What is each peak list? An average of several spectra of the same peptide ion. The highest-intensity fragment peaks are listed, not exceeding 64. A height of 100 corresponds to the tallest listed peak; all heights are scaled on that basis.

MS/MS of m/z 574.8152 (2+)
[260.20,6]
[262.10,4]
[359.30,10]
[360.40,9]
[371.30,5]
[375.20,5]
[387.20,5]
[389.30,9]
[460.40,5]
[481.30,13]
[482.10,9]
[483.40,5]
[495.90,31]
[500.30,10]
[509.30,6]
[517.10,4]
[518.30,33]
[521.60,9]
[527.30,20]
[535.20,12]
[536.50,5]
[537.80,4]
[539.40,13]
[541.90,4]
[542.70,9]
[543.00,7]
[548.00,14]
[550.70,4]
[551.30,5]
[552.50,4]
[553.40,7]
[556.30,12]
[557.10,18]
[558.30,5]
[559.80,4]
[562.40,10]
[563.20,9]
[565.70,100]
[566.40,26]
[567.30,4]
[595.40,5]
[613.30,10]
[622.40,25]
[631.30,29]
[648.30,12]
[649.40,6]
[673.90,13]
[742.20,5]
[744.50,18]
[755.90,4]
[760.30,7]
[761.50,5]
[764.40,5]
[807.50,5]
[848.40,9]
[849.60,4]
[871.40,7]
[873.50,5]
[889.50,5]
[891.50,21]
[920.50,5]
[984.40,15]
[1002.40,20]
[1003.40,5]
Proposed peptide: ASVM(ox)ILEELK
Conf.: near certain, 99%
Lower-ranked matches: -
Calculated monoisotopic mass: 1147.6159 Da
Cleavages seen: 7 of 9
Source protein: Myosin type-2 heavy chain 1 (myo2, Q9USI6)
Order not shown by the fragments: I5-E7
Ions assigned:
parent-H2O 2+: 565.70
y4 or b5: 518.30
y8 2+: 495.90
y5 or b6: 631.30
y7: 891.50
b9: 1002.40
y6: 744.50
y9 2+: 539.40
b6-H2O or y5-H2O: 613.30
b5-H2O or y4-H2O: 500.30
y3: 389.30
b7: 760.30
b8-H2O: 871.40
y2: 260.20
y3-H2O: 371.30
b8: 889.50
b9 isotope: 1003.40
b4-H2O: 387.20
y7-H2O: 873.50

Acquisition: The specimen is from Schizosaccharomyces pombe. Acquired with CID fragmentation. Expect fragment mass errors of up to 0.5 m/z.